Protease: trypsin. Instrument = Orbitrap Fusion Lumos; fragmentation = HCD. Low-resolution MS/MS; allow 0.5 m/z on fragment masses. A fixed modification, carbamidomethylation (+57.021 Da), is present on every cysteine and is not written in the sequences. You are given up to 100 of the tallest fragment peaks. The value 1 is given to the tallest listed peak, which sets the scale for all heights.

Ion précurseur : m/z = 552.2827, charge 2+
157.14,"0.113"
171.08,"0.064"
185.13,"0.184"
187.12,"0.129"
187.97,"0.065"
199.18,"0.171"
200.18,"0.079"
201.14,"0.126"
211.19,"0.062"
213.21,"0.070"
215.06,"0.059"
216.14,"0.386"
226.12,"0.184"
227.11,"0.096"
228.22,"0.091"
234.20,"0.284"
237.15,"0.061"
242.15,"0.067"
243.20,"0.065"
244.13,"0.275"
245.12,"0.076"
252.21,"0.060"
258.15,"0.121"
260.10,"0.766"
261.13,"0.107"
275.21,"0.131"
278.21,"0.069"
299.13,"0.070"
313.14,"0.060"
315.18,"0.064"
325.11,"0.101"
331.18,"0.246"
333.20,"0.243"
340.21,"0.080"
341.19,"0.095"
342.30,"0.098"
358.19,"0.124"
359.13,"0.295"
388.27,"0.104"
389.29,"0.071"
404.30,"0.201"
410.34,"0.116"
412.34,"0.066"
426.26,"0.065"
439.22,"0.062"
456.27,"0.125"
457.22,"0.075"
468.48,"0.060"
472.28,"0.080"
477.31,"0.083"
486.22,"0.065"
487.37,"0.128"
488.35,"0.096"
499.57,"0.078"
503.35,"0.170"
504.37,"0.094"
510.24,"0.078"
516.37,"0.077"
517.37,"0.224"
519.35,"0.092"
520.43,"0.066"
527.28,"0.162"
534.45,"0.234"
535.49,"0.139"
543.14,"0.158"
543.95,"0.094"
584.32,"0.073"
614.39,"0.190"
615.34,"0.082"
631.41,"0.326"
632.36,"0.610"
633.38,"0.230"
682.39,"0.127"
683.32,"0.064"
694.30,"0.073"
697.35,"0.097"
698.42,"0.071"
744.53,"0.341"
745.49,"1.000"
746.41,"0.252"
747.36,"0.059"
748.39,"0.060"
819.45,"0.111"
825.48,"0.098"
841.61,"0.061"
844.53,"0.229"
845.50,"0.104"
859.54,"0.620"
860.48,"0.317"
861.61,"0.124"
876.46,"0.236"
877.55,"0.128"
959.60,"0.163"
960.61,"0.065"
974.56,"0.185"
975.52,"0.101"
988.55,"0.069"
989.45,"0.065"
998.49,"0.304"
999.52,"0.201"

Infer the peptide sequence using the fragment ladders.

Neutral precursor mass: 1102.551 Da, from m/z 552.2827 at charge 2+.

y series (read from the C-terminus; start 19.018, water plus a proton):
y2 275.21: +256.19 = a gap consistent with K/Q + K/Q
y3 388.27: +113.06 = L/I
y4 503.35: +115.08 = D
y5 632.36: +129.01 = E
y6 745.49: +113.13 = L/I
y7 844.53: +99.04 = V
y8 959.60: +115.07 = D
How far from the last y ion to MH+? 143.96 = a gap consistent with G + S

We read the b series from the N-terminus, starting from a proton (1.007):
b? 260.10: +259.09 = a gap consistent with C(+57.02) + V, or K/Q + M
b? 359.13: +99.03 = V
b? 472.28: +113.15 = L/I

From these steps alone: <143.96>DVLEDL<256.19>. Leu and Ile weigh the same, so both are written L.

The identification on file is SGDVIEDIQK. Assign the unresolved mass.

143.96 Da is SG, whose residues add up to 144.053.
256.19 Da is QK, whose residues add up to 256.154.
The peptide's calculated mass is 1102.551 Da.

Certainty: very strong
Ion assignments: y2 275.21; y3 388.27; y4 503.35; y5 632.36; y6 745.49; y7 844.53; y8 959.60; b3 260.10; b4 359.13; b5 472.28; y2-NH3 258.15; y4-NH3 486.22; y5-H2O 614.39; b3-H2O 242.15; b4-H2O 341.19; a4 331.18; y5 13C 633.38; y6 13C 746.41; y7 13C 845.50; y8 13C 960.61